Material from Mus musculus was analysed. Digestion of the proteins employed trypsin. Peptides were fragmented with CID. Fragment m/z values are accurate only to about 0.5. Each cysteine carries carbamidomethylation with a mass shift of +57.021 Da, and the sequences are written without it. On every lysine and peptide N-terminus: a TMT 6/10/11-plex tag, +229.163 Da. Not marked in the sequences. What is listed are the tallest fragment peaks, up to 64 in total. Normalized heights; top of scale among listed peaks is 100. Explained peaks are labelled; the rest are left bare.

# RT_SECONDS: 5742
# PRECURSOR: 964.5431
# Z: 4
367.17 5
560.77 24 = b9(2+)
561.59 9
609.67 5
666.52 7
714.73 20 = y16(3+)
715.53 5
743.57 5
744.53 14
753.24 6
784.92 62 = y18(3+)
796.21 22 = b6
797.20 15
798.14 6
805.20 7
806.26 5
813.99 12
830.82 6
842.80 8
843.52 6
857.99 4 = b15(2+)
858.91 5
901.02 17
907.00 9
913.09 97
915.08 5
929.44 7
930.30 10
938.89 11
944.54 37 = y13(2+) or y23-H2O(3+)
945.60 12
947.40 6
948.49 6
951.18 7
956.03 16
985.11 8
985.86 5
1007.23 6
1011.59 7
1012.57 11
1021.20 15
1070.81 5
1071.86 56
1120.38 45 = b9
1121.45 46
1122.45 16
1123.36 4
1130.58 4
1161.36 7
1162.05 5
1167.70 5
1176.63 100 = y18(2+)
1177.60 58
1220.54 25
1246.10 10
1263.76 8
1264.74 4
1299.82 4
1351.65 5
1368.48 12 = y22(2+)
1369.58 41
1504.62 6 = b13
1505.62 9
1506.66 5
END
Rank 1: SSGATYPNIPLSSPLPGVPKPIFATVDGQEK (unlikely, 35%)
Neutral mass: 3854.143 Da